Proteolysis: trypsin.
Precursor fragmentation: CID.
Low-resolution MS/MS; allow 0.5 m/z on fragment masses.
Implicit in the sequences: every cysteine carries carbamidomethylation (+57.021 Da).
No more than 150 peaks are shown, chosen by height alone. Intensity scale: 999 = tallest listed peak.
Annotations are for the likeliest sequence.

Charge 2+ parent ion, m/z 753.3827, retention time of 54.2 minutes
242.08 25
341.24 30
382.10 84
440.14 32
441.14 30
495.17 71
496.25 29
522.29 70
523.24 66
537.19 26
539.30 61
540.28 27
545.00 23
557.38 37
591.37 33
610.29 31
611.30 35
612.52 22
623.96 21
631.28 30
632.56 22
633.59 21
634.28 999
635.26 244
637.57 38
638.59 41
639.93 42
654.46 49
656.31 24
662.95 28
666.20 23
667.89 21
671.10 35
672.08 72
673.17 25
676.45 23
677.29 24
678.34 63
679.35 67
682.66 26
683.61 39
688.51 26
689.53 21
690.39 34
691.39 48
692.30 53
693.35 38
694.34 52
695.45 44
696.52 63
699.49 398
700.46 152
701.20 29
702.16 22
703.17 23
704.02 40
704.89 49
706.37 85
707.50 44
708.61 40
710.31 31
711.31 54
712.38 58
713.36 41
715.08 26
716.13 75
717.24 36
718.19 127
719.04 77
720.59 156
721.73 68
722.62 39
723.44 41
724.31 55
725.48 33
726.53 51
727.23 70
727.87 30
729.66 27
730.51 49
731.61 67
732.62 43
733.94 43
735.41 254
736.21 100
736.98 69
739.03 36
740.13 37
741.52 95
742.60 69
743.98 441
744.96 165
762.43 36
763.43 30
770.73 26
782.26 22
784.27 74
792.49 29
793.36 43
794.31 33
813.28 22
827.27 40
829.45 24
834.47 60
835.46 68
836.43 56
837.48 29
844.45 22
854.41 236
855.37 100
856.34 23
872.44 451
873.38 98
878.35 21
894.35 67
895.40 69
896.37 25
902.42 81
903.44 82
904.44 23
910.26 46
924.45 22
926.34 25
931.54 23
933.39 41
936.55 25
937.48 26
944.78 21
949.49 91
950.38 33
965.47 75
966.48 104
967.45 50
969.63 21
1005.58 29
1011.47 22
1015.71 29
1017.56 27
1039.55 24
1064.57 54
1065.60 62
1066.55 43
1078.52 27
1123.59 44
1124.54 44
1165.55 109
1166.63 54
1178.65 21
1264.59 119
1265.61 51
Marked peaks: y4 537.19; y5 +P 634.28; y7 +SI 834.47; y8 +D 949.49; y9 +E 1078.52; y10 +S 1165.55; y11 +V 1264.59; b2 +LQ 242.08; b3 +V 341.24; b5 +SE 557.38; b8 +DSI 872.44; b5-H2O 539.30; b8-H2O 854.41; p-H2O 2+ 743.98; y5 M+1 635.26; b8 M+1 873.38; y8 M+1 950.38; y10 M+1 1166.63; y11 M+1 1265.61
Plausible peptides: {"LQVSEDSIPSFQR": "99%"}
Modifications: none
Molecular formula: C65H104N18O23
Theoretical neutral mass: 1504.7522 Da
Precursor mass error: -0.9 ppm
Explained intensity: 33%
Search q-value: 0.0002
Stretches of unproven order: L1-Q2, S7-I8, S10-R13